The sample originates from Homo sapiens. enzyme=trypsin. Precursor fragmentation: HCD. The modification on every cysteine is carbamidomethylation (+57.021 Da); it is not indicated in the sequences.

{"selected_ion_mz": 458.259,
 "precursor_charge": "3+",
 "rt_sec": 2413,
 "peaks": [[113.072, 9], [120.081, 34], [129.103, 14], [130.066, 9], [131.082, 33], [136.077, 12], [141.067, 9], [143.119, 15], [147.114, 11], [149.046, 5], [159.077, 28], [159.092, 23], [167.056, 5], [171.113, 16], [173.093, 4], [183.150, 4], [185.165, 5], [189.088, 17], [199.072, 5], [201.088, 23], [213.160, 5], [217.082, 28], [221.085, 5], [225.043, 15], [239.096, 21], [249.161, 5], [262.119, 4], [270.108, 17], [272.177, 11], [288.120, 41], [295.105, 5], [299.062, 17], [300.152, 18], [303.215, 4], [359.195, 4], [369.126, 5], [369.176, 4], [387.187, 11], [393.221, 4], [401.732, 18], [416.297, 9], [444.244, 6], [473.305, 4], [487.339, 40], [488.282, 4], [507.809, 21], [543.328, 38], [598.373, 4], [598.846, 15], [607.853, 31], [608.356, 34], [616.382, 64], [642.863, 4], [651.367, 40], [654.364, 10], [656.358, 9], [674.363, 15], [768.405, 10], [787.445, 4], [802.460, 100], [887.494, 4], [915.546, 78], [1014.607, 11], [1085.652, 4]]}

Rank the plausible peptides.
#1 ASEAVLWEALRK	99%

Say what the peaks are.
y1 (147.114) | y2 (303.215) | y3 (416.297) | y4 (487.339) | y5 (616.382) | y6 (802.460) | y6++ (401.732) | y7 (915.546) | y8 (1014.607) | y8++ (507.809) | y9 (1085.652) | y9++ (543.328) | y10++ (607.853) | y11++ (651.367) | b2 (159.077) | b3 (288.120) | y1-H2O (129.103) | y5-H2O (598.373) | y6-NH3++ (393.221) | y10-H2O++ (598.846) | b2-H2O (141.067) | b3-H2O (270.108) | a2 (131.082) | int AV-CO (143.119) | int AV (171.113) | int EA-CO (173.093) | int VL-CO (185.165) | int SE-CO (189.088) | int SE-H2O (199.072) | int EA (201.088) | int VL (213.160) | int SE (217.082) | int SEAV (387.187) | W immonium (159.092) | y10++ isotope (608.356)

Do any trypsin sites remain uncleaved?
1, on the C-terminal side of R11.

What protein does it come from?
Melanoma-associated antigen D1 (MAGED1, Q9Y5V3), residues 577 to 588; the same sequence is also encoded elsewhere (other genes: 1).

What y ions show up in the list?
y1, y2, y3, y4, y5, y6, y7, y8, y9, y10 and y11.

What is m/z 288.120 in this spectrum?
Ion: b3. m/z: 288.120. Corresponds to the first 3 residues (ASE), charge 1+.